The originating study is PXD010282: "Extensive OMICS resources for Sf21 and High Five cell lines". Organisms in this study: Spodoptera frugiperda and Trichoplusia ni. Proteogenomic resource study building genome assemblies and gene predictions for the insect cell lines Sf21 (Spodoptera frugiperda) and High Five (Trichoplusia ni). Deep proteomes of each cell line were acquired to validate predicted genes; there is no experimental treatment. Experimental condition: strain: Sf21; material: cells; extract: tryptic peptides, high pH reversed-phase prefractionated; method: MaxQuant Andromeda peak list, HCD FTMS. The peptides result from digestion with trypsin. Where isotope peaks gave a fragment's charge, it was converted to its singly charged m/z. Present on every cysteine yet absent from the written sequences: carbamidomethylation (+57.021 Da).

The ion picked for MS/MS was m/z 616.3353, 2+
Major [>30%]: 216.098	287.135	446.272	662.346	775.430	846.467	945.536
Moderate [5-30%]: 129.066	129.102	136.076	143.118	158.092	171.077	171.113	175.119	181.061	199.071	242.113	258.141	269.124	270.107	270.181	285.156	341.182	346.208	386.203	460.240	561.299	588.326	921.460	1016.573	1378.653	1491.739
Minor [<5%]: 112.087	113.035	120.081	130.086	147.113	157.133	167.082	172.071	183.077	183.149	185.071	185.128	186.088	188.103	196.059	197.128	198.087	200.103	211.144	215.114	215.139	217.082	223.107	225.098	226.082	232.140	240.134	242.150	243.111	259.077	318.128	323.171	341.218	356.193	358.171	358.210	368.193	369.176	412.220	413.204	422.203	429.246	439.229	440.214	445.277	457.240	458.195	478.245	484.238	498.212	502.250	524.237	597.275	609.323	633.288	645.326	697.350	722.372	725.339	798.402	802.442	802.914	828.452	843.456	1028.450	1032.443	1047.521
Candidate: TNAVAITDTLGR
Certainty: confident, 99%
Mods: none | Formula: C51H90N16O19 | Calculated monoisotopic mass: 1230.6568 Da | Precursor mass error: -0.6 ppm | Explained intensity: 70% | Cleavages seen: 9 of 11 | Observed mass: 1230.656 Da
Annotated peaks: 112.087: imm. R-NH3 | 143.118: internal AV-CO | 157.133: internal AI-CO | 158.092: y1-NH3 | 171.113: internal AV | 175.119: y1 | 185.128: internal AI | 186.088: internal NA | 188.103: a2 | 197.128: internal IT-H2O | 198.087: b2-H2O | 199.071: b2-NH3 | 215.114: y2-NH3 | 215.139: internal IT | 216.098: b2 | 217.082: internal TD | 232.140: y2 | 242.150: internal AVA | 269.124: b3-H2O | 270.107: b3-NH3 | 285.156: internal NAV | 287.135: b3 | 318.128: internal TDT | 356.193: internal NAVA | 358.210: a4 | 368.193: b4-H2O | 369.176: b4-NH3 | 386.203: b4 | 429.246: y4-NH3 | 439.229: b5-H2O | 440.214: b5-NH3 | 446.272: y4 | 457.240: b5 | 561.299: y5 | 645.326: y6-NH3 | 662.346: y6 | 775.430: y7 | 828.452: y8-H2O | 846.467: y8 | 945.536: y9 | 1016.573: y10